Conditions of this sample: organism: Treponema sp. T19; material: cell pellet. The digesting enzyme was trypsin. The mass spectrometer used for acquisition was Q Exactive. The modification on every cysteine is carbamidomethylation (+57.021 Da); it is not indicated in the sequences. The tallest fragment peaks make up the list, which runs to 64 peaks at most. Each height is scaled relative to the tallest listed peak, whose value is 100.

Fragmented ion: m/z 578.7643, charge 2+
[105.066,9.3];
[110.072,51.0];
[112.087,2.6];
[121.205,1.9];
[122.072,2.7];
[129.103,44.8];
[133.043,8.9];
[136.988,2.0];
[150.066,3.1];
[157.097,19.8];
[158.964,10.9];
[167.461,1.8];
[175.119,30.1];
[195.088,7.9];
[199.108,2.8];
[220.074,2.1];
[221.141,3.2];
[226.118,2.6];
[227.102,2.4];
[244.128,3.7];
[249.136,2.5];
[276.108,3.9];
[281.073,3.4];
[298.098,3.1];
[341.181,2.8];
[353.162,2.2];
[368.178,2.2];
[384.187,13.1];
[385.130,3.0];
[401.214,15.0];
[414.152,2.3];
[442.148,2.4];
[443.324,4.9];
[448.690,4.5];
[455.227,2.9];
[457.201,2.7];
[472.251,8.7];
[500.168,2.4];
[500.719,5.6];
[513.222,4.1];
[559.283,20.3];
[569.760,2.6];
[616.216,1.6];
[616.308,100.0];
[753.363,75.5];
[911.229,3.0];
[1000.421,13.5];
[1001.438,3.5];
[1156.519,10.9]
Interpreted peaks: 110.072: imm H; 112.087: imm R-NH3; 129.103: a2; 133.043: imm C(cam); 157.097: b2; 175.119: y1; 195.088: int HG; 199.108: int PE-CO; 226.118: b3-H2O; 227.102: int PE; 244.128: b3; 298.098: int CH; 368.178: y7-H2O^2+; 384.187: y3-NH3; 385.130: int SCH; 401.214: y3; 442.148: int SCHG; 448.690: y8-NH3^2+; 455.227: y4-NH3; 457.201: y8^2+; 472.251: y4; 500.719: y9^2+; 559.283: y5; 569.760: precursor-H2O^2+; 616.308: y6; 753.363: y7; 1000.421: y9; 1156.519: precursor
Hits: {"GVSCHGSAPER": "almost certain, 99%"}
Mods: only the fixed ones; Bonds covered: 8 of 10; Residues whose order the peaks leave open: G1-V2, P9-E10